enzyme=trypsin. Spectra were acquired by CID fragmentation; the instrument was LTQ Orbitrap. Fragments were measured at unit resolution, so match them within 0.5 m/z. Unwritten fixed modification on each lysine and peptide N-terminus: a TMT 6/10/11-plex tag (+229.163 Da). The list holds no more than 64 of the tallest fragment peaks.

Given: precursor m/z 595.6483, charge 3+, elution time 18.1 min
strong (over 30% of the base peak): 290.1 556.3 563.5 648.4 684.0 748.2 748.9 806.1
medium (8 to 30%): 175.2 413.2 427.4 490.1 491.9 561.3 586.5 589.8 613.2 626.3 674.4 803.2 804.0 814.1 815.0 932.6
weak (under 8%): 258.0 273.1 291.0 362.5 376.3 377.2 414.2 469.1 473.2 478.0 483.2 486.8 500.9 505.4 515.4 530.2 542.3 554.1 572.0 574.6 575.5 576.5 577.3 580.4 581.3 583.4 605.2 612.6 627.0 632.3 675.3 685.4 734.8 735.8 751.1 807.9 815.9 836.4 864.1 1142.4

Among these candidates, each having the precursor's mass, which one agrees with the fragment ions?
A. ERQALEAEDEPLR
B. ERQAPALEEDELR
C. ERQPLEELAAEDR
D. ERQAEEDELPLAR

Answer: C

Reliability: 99%
Peak labels:
m/z 175.2: y1
m/z 290.1: y2
m/z 427.4: b5(2+)
m/z 473.2: y4-NH3
m/z 490.1: y4
m/z 491.9: b6(2+)
m/z 515.4: b2
m/z 556.3: b7(2+)
m/z 561.3: y5
m/z 572.0: y10(2+)
m/z 589.8: p-H2O(3+)
m/z 613.2: b8(2+)
m/z 626.3: b3-NH3
m/z 648.4: b9(2+)
m/z 674.4: y6
m/z 675.3: y6 iso1
m/z 684.0: b10(2+)
m/z 748.2: b11(2+)
m/z 806.1: b12(2+)
m/z 932.6: y8